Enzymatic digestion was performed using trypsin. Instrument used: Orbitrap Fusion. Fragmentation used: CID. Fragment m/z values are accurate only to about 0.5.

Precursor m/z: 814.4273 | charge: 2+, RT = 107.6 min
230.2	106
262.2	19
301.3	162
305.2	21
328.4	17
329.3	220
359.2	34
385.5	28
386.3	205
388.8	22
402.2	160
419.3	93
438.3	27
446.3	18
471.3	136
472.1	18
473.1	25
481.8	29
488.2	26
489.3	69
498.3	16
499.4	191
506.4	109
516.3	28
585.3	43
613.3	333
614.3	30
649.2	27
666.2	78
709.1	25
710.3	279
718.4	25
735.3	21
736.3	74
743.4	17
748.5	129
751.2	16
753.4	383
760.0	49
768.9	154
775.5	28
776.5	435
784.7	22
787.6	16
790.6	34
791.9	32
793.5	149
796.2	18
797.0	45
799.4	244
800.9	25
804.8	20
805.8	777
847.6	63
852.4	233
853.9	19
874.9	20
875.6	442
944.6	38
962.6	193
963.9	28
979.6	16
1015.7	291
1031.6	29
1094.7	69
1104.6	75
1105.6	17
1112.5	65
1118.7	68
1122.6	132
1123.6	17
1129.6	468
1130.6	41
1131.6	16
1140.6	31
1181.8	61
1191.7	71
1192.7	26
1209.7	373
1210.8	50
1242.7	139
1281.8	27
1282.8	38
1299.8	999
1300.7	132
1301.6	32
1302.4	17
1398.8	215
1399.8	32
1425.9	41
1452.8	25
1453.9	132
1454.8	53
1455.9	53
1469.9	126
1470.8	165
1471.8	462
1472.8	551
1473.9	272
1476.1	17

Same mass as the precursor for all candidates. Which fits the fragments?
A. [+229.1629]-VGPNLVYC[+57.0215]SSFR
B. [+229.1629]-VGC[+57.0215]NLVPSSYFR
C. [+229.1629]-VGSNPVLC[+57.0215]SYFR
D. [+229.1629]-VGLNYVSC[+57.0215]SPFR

[+229.1629]-VGLNYVSC[+57.0215]SPFR, listed as D. How many b and y ions does each candidate match? 8 for A, 5 for B, 7 for C and 19 for D.

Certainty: 0.99
Identified fragments:
| m/z | ion |
|---|---|
| 1299.8 | y11 |
| 805.8 | p-H2O++ |
| 1129.6 | y9 |
| 875.6 | b6 |
| 776.5 | b5 |
| 753.4 | y6 |
| 1209.7 | b9 |
| 613.3 | b4 |
| 852.4 | y7 |
| 329.3 | b1 |
| 386.3 | b2 |
| 962.6 | b7 |
| 499.4 | b3 |
| 301.3 | a1 |
| 402.2 | y3-NH3 |
| 1242.7 | y10 |
| 471.3 | a3 |
| 1122.6 | b8 |
| 1453.9 | b11 |
| 1300.7 | y11 M+1 |
| 748.5 | a5 |
| 506.4 | y4 |
| 419.3 | y3 |
| 666.2 | y5 |
| 1104.6 | b8-H2O |
| 736.3 | y6-NH3 |
| 1191.7 | b9-H2O |
| 1094.7 | a8 |
| 489.3 | y4-NH3 |
| 1112.5 | y9-NH3 |
| 847.6 | a6 |
| 1454.8 | b11 M+1 |
| 1210.8 | b9 M+1 |
| 1130.6 | y9 M+1 |
| 944.6 | b7-H2O |
| 614.3 | b4 M+1 |
| 649.2 | y5-NH3 |
| 488.2 | y4-H2O |
| 305.2 | y2-NH3 |
| 1123.6 | b8 M+1 |